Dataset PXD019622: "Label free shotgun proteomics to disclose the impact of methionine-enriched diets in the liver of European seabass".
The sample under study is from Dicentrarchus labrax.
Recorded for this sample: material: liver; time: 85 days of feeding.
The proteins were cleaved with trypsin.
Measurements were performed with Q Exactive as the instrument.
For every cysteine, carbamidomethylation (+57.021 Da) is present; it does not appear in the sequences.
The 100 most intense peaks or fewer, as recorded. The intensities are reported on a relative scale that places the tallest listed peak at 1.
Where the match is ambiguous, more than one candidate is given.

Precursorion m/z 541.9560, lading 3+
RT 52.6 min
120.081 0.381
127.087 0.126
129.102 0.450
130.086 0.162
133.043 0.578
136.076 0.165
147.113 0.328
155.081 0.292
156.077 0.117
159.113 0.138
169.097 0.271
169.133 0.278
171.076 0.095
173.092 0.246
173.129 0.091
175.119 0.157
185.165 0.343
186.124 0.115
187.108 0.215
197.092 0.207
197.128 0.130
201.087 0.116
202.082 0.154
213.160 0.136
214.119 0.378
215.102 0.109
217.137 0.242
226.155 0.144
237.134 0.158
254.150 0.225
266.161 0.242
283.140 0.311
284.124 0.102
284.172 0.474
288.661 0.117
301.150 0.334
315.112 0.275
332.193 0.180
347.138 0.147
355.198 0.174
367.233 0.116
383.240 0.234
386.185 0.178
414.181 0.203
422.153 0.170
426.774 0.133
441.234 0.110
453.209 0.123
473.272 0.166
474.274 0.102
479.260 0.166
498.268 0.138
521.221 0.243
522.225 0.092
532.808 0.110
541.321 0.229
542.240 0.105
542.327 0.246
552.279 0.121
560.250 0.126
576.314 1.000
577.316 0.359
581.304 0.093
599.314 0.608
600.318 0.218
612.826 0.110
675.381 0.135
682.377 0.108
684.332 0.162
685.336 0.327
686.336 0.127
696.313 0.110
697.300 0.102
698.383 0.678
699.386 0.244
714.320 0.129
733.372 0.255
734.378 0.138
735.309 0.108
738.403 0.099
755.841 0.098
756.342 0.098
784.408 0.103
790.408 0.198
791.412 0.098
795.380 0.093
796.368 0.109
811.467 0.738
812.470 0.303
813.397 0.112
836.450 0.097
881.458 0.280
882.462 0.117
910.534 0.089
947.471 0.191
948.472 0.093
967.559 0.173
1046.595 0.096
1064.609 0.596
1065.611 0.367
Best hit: VNSVCPGVIVTDVHK
How sure: 99%
Elemental formula: C70H118N20O22S
Monoisotopic mass: 1622.8450 Da
Precursor error: +0.7 ppm
Bond coverage: 13 of 14
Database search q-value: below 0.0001
From protein: Ketoreductase domain-containing protein (zgc:101858, A0A8C4EWN6)
Protein positions: 188-202
Peaks accounted for:
- 129.102: y1-H2O
- 130.086: y1-NH3
- 133.043: imm. C(cam)
- 147.113: y1
- 186.124: a2
- 197.092: b2-NH3
- 214.119: b2
- 254.150: internal PGV
- 266.161: y2-H2O
- 283.140: b3-H2O
- 284.124: b3-NH3
- 284.172: y2
- 301.150: b3
- 315.112: internal CPG
- 347.138: internal SVC
- 367.233: internal PGVI
- 383.240: y3
- 414.181: internal VCPG
- 453.209: internal TDVH
- 498.268: y4
- 532.808: y10²⁺
- 560.250: b5
- 581.304: y5-H2O
- 599.314: y5
- 600.318: y5 isotope
- 612.826: y11²⁺
- 696.313: b7-H2O
- 697.300: b7-NH3
- 698.383: y6
- 699.386: y6 isotope
- 714.320: b7
- 795.380: b8-H2O
- 796.368: b8-NH3
- 811.467: y7
- 812.470: y7 isotope
- 813.397: b8
- 910.534: y8
- 967.559: y9
- 1046.595: y10-H2O
- 1064.609: y10
- 1065.611: y10 isotope